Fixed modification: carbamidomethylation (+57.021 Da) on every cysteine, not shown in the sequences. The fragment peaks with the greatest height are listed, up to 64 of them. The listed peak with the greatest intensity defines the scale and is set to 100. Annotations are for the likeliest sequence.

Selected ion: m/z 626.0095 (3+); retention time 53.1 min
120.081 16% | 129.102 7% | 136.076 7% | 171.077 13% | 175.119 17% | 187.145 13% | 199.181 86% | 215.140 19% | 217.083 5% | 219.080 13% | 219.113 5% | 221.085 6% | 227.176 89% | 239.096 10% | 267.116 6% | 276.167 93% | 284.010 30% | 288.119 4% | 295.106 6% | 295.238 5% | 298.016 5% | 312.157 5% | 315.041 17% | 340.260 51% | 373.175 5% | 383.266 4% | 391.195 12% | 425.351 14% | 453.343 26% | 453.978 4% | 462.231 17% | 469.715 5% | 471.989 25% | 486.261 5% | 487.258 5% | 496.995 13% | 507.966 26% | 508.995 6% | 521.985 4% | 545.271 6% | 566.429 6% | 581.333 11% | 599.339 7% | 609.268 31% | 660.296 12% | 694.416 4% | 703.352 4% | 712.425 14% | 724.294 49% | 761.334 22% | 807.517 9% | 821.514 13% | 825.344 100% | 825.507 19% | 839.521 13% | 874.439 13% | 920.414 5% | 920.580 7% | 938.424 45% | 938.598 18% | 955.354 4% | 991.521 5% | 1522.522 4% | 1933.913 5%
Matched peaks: 175.119 y1 | 187.145 int LT-CO | 199.181 a2 | 215.140 int LT | 217.083 int TD | 219.080 int M[Oxidation]A | 227.176 b2 | 276.167 y2 | 288.119 int ADT | 340.260 b3 | 391.195 y3 | 425.351 a4 | 453.343 b4 | 462.231 y4 | 469.715 y8 2+ | 545.271 y5-CH4SO | 566.429 b5 | 609.268 y5 | 660.296 y6-CH4SO | 724.294 y6 | 821.514 b8-H2O | 825.344 y7 | 839.521 b8 | 920.414 y8-H2O | 920.580 b9-H2O | 938.424 y8 | 938.598 b9
Rank 1: ILLILTDGVITDM[Oxidation]ADTR (confidence 99%)
Modifications: oxidation on M13 | Elemental formula: C81H142N20O28S | Share of listed intensity explained: 68% | Cleavages seen: 13 of 16 | Protein match: Copine-4 (CPNE4, Q96A23) | Organism: Homo sapiens | Residues the ladder does not order: T6-G8

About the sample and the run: Sampled organism(s): Homo sapiens. Precursor fragmentation: HCD.